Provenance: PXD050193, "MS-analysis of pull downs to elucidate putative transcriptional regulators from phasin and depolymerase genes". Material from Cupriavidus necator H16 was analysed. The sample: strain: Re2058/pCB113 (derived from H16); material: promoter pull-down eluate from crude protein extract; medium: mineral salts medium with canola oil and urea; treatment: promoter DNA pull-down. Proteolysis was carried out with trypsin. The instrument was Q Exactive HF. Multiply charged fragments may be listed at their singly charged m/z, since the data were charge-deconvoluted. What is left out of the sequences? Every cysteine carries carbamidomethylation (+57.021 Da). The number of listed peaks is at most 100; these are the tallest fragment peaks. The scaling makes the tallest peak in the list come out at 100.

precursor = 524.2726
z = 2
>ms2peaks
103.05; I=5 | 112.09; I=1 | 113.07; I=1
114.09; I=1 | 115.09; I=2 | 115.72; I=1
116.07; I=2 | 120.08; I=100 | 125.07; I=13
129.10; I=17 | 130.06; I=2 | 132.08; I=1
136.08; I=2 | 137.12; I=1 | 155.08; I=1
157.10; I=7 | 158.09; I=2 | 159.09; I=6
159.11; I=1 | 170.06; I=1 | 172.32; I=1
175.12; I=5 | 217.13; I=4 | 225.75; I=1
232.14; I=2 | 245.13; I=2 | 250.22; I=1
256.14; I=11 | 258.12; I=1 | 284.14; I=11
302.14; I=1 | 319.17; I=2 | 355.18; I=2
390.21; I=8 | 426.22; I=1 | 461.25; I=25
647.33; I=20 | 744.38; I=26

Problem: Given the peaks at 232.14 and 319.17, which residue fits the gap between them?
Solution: A gap of 87.03 fits serine (S), residue mass 87.03.

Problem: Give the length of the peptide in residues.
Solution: Its length is 10 residues.

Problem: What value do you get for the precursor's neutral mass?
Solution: 1046.531 Da. Working: subtract the proton mass 1.00728 from the m/z, then multiply by 2.

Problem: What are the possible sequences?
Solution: GVFPWAASGR (confidence 99%)

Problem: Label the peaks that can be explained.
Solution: {"175.12": "y1+", "232.14": "y2+", "319.17": "y3+", "390.21": "y4+", "461.25": "y5+", "647.33": "y6+", "744.38": "y7+", "157.10": "b2+", "158.09": "y1-NH3+", "302.14": "y3-NH3+", "129.10": "a2+", "217.13": "internal-FP-CO", "245.13": "internal-FP", "256.14": "internal-PW-CO", "258.12": "internal-WA", "284.14": "internal-PW", "355.18": "internal-PWA", "426.22": "internal-PWAA", "112.09": "immonium R-NH3", "120.08": "immonium F", "159.09": "immonium W"}

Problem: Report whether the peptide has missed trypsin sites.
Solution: Zero missed sites.